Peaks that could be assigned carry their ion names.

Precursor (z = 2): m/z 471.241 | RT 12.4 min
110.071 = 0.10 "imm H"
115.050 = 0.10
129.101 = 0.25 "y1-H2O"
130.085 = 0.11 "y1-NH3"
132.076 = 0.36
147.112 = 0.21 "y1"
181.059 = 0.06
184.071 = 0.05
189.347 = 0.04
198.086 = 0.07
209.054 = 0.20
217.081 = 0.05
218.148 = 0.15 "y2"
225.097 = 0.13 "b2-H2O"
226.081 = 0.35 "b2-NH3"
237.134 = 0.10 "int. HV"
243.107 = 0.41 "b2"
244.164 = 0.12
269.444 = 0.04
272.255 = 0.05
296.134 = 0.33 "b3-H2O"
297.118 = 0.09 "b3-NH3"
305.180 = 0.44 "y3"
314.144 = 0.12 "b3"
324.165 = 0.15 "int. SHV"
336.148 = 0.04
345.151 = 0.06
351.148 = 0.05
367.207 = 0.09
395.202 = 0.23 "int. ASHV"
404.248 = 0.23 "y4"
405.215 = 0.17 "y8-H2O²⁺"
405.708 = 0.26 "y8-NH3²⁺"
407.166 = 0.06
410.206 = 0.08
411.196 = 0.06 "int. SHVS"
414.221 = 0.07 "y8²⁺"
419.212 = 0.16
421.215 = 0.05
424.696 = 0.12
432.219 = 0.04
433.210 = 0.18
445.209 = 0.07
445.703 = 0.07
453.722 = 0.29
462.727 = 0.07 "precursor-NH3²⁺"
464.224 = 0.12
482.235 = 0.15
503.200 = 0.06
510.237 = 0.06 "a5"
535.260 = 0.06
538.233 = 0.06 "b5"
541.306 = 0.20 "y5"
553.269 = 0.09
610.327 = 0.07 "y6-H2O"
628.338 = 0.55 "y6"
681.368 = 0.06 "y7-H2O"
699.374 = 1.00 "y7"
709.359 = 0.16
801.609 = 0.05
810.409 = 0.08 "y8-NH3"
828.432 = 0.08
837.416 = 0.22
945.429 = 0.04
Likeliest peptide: NQASHVSAK
Certainty: high
Next best: nothing close
Intensity explained: 63% | Backbone bonds with an ion: 8 of 8 | Neutral mass: 940.467 Da | Residues the ladder does not order: none

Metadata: The proteins underwent trypsin digestion. Run on Orbitrap Fusion Lumos, fragmented with HCD.